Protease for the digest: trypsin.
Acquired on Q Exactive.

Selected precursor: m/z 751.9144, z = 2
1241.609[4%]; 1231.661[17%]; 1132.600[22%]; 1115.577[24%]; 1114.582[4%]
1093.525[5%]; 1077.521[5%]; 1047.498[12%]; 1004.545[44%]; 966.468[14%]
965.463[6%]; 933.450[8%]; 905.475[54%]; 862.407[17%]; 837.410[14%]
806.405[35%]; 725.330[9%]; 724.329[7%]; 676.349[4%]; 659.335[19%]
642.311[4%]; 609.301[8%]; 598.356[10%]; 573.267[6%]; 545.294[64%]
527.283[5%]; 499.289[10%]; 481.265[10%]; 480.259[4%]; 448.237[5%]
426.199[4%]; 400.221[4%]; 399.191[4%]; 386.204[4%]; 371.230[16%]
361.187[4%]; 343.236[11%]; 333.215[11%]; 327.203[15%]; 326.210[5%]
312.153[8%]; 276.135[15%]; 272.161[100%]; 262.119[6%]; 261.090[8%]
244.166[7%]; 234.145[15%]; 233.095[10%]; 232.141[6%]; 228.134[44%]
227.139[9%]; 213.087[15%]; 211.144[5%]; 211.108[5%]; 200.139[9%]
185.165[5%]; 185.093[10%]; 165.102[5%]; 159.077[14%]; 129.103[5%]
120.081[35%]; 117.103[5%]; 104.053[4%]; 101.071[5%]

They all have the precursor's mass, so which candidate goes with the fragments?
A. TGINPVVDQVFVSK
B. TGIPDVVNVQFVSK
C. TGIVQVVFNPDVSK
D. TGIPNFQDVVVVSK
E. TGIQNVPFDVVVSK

The answer is C. Number of matched b and y ions: 6 for A, 5 for B, 15 for C, 5 for D and 6 for E.

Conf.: firm, 99%
Assignments: 272.161 -> b3 | 545.294 -> y5 | 905.475 -> y8 | 228.134 -> internal VQ | 1004.545 -> y9 | 120.081 -> immonium F | 806.405 -> y7 | 1115.577 -> y10-17 | 1132.600 -> y10 | 659.335 -> y6 | 1231.661 -> y11 | 371.230 -> b4 | 213.087 -> internal PD | 234.145 -> y2 | 327.203 -> internal VQV | 159.077 -> b2 | 333.215 -> y3 | 343.236 -> a4 | 499.289 -> b5 | 598.356 -> b6 | 185.093 -> internal PD-28 | 200.139 -> internal VQ-28 | 312.153 -> internal PDV | 244.166 -> a3 | 262.119 -> internal FN | 448.237 -> y4 | 527.283 -> y5-18 | 129.103 -> y1-18 | 101.071 -> immonium Q | 426.199 -> internal NPDV | 642.311 -> y6-17 | 399.191 -> internal PDVS | 1114.582 -> y10-18 | 361.187 -> internal VFN